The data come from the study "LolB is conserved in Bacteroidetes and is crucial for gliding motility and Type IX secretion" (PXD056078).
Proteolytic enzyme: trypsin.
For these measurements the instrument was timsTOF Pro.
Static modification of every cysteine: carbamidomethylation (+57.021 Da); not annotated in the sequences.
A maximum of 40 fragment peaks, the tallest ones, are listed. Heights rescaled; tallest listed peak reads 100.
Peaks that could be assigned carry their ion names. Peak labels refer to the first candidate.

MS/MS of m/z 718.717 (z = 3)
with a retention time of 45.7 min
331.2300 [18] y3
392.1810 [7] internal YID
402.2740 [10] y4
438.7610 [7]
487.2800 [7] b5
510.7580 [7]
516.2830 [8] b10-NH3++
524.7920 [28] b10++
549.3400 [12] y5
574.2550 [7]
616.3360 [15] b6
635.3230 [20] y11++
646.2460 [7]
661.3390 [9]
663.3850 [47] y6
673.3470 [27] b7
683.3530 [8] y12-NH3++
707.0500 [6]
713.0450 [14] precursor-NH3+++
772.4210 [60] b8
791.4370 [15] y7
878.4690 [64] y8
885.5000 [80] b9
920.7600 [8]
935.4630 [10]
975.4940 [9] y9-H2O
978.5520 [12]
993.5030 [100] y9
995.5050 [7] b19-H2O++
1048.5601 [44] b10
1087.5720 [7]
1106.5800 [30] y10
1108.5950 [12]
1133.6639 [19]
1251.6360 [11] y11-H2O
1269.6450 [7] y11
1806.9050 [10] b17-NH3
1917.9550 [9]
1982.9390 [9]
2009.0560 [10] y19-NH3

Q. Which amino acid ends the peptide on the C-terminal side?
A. Lysine, written K.

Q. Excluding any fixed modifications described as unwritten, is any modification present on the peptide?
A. The answer is no.

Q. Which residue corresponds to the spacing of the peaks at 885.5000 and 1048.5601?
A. Taking the difference yields 163.0601, in agreement with tyrosine (Y), residue mass 163.0633.

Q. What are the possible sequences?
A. KTSGLEGVLYIDSQNFAIAK
Confidence in the match: near certain, 99%